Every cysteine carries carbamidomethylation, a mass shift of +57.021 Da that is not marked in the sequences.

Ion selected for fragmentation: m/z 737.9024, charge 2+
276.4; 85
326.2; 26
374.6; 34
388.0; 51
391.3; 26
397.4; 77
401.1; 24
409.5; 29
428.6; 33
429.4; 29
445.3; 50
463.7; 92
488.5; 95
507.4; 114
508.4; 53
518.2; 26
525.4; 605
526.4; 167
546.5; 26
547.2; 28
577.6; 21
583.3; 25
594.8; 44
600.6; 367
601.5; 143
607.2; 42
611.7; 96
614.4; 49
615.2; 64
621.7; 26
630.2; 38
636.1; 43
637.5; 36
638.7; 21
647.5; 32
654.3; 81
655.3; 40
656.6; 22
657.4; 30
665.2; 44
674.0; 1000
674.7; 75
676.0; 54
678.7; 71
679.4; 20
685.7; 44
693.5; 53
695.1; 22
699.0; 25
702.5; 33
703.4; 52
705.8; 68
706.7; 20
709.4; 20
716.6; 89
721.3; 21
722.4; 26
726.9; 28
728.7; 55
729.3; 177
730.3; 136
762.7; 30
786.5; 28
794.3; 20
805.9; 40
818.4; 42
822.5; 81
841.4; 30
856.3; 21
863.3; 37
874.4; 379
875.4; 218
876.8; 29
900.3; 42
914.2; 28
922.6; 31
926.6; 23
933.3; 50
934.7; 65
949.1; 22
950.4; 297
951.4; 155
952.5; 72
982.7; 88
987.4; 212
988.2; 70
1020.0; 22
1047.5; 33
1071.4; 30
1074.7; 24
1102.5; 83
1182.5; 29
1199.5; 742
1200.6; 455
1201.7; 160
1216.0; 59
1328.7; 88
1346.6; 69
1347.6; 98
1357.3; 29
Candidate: KFPDIGYQ(+0.98)PPALK
Probability correct: 98%
PTMs: deamidation on Q8 | Monoisotopic mass: 1473.7868 Da | Error: +2.4 ppm | Matched intensity: 58% | From protein: glucan endo-1,3-beta-D-glucosidase (M408DRAFT_328467, A0A0C2XM67) | Measured neutral mass: 1473.790 Da | Stretches of unproven order: G6-Y7, P10-L12
Fragment annotation: 525.4 (y5) | 654.3 (y6) | 874.4 (y8) | 987.4 (y9) | 1102.5 (y10) | 1199.5 (y11) | 600.6 (y11(2+)) | 674.0 (y12(2+)) | 276.4 (b2) | 488.5 (b4) | 950.4 (b8) | 1047.5 (b9) | 1328.7 (b12) | 507.4 (y5-H2O) | 583.3 (b5-H2O) | 933.3 (b8-NH3) | 526.4 (y5 13C) | 655.3 (y6 13C) | 875.4 (y8 13C) | 951.4 (b8 13C) | 1200.6 (y11 13C)

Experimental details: The origin of the sample is Serendipita vermifera MAFF 305830. Sample details: method: 2D LC-MS/MS, LTQ Orbitrap. The peptides come from proteins digested with trypsin. Low-resolution MS/MS; allow 0.5 m/z on fragment masses.